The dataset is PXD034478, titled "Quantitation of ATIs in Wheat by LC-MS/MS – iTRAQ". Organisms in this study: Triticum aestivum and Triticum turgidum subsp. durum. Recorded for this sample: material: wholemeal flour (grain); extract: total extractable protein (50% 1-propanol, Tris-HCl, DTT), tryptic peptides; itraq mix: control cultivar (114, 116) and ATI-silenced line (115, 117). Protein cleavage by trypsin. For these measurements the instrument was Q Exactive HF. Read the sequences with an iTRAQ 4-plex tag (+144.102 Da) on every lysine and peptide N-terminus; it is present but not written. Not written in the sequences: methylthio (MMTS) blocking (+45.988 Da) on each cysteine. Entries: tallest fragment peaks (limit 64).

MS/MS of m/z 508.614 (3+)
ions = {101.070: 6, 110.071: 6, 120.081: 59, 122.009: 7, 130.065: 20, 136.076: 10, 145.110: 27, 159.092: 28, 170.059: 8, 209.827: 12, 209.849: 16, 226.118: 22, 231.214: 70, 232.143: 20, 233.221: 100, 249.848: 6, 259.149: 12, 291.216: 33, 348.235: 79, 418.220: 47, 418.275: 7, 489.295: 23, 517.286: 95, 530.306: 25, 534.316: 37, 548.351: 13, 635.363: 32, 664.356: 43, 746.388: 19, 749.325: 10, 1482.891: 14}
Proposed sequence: SWVFPQTWGK
Confidence: high, 99%
Competing matches: nothing close
Formula: C69[13C]6H106N16[15N]2O16
Monoisotopic mass: 1522.8176 Da
Order not fixed by the main ion series: P5-Q6
Fragment annotation: 101.070 (Imm-Q), 120.081 (Imm-F), 145.110 (cleaved tag), 159.092 (Imm-W), 226.118 (int(PQ)), 232.143 (b1), 259.149 (y3-NH3++), 291.216 (y1), 348.235 (y2), 418.220 (b2), 489.295 (a3), 517.286 (b3), 534.316 (y3), 635.363 (y4), 664.356 (b4), 746.388 (y5-NH3)